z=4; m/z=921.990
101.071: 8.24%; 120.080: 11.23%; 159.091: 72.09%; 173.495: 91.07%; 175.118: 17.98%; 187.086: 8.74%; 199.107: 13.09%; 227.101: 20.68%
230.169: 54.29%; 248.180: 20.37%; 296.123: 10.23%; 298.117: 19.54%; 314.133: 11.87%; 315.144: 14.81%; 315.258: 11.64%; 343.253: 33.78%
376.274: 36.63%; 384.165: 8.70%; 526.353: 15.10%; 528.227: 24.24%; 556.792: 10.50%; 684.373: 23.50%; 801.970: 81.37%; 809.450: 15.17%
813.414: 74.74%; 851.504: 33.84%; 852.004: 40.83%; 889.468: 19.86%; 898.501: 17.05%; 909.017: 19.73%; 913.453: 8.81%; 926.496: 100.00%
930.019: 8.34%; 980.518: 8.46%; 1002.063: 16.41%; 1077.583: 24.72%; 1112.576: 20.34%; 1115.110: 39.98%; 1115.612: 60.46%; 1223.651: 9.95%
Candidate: (tmt)-IPEDEIWQSEPESVDVPAK(tmt)PITTTFLER (prob. 90%)
PTMs: a TMT 6/10/11-plex tag on the N-terminus and a TMT 6/10/11-plex tag on K19
Formula: C161[13C]8H264N36[15N]2O53
Calculated mass: 3683.9340 Da
Explained intensity: 77%
Cleavages seen: 12 of 27
Neutral mass: 3683.931 Da
Stretches of unproven order: P2-D4, Q8-E10, P11-E12, S13-V14, P17-K19, P20-E27
Fragment assignments:
926.496 → b6
801.970 → y12++
813.414 → b5
159.091 → imm. W
1115.612 → y18++ 13C
230.169 → intact tag
852.004 → y13++ 13C
1115.110 → y18++
851.504 → y13++
343.253 → b1
1077.583 → y9
528.227 → int. PESVD
684.373 → b4
227.101 → int. PE
1112.576 → b7
909.017 → y14++
175.118 → y1
898.501 → a6
1002.063 → y16++
526.353 → int. PAK(tmt)
315.144 → int. WQ
199.107 → int. PE-CO
314.133 → int. SEP
315.258 → a1
120.080 → imm. F
296.123 → int. SEP-H2O
101.071 → imm. Q

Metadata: The sample was sourced from Sus scrofa domesticus. Experimental condition: strain: Large White; material: myocardial tissue. The peptides result from digestion with trypsin. Precursors were fragmented using HCD; instrument: Orbitrap Fusion.